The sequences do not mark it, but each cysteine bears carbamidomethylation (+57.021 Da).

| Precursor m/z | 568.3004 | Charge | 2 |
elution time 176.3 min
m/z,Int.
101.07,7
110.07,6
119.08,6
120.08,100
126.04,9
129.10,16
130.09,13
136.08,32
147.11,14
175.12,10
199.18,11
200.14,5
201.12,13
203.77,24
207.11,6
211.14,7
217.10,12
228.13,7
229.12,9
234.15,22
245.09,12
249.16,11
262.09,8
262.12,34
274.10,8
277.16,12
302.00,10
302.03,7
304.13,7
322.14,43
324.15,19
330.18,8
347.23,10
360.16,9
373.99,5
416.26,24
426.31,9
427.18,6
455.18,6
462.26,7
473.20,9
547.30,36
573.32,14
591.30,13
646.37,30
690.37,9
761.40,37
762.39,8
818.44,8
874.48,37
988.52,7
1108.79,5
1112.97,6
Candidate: FNLDVMGALR
Probability correct: 0.99
Runners-up: nothing close
Molecular formula: C50H82N14O14S
Error: +0.6 ppm
Share of listed intensity explained: 46%
Bonds covered: 7 of 9
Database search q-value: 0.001
Protein: Integrin alpha-7 (ITGA7, Q13683)
Location: 34-43
Precursor neutral mass: 1134.586 Da
Termini: one end was not made by the enzyme
Interpreted peaks: 120.08 = F immonium | 175.12 = y1 | 200.14 = int(NL-CO) | 201.12 = int(LD-CO) | 228.13 = int(NL) | 229.12 = int(LD) | 245.09 = b2-NH3 | 262.12 = b2 | 416.26 = y4 | 473.20 = b4-NH3 | 547.30 = y5 | 646.37 = y6 | 761.40 = y7 | 874.48 = y8 | 988.52 = y9

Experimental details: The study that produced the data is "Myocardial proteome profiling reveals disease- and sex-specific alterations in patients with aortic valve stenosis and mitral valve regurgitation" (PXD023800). Source species: Homo sapiens. Recorded for this sample: run type: pooled QC; method: Q Exactive HF-X, label-free data-dependent acquisition, unfractionated. The peptides come from proteins digested with trypsin. Fragmentation method: HCD.